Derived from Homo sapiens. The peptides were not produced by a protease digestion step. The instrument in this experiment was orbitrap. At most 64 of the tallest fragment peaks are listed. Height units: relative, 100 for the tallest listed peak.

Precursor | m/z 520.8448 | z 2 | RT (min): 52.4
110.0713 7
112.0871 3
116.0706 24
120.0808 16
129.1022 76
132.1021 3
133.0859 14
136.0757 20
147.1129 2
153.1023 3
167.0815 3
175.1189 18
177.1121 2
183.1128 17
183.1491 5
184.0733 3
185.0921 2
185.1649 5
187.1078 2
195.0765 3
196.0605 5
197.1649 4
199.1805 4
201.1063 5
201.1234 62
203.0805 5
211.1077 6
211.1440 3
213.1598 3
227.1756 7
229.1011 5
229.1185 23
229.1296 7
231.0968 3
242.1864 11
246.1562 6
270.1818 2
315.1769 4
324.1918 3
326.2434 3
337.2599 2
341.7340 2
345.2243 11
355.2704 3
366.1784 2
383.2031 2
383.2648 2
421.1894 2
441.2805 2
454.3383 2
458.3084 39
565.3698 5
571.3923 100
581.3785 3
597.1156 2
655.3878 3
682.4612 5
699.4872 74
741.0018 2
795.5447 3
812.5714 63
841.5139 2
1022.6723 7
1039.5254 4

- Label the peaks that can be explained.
  175.1189 y1 +R; 246.1562 y2 +A; 345.2243 y3 +V; 458.3084 y4 +L; 571.3923 y5 +L; 699.4872 y6 +K; 812.5714 y7 +L; 229.1185 b2 +EV; 229.1296 y2-NH3; 441.2805 y4-NH3; 682.4612 y6-NH3; 341.7340 y6-NH3++; 211.1077 b2-H2O; 324.1918 b3-H2O; 565.3698 b5-H2O; 201.1234 a2; 185.1649 internal-VL-CO; 199.1805 internal-LL-CO; 213.1598 internal-VL; 227.1756 internal-LL; 242.1864 internal-LK; 326.2434 internal-LLV; 355.2704 internal-LKL; 454.3383 internal-VLKL; 112.0871 immonium R-NH3

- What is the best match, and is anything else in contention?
  EVLKLLVAR
Assignment confidence: 0.99
Other possibilities: -

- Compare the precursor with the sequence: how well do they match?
  The m/z should be 520.8450 in theory, so the error is -0.3 ppm.

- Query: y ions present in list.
  y1, y2, y3, y4, y5, y6 and y7.